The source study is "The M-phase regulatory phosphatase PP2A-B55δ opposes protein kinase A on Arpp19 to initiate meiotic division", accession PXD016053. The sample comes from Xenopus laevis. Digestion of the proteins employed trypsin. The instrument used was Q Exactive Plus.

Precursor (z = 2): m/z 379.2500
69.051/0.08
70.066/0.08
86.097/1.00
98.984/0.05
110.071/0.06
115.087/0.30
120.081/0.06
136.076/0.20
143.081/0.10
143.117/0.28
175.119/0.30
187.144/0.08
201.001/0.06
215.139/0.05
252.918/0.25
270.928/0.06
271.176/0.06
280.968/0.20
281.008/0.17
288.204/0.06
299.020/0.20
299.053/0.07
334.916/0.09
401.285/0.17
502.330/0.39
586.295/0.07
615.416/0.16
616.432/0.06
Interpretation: AAITILR [99%]
Calculated monoisotopic mass: 756.4858 Da
Error: -0.4 ppm
Intensity explained: 57%
Bond coverage: 5 of 6
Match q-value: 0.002
Precursor neutral mass: 756.485 Da
Specificity: one end was not made by the enzyme
Order not fixed by the main ion series: none
Annotation: 86.10 -> imm L/I, 115.09 -> a2, 143.08 -> b2, 175.12 -> y1, 187.14 -> int IT-CO, 215.14 -> int IT, 271.18 -> y2-NH3, 288.20 -> y2, 401.29 -> y3, 502.33 -> y4, 615.42 -> y5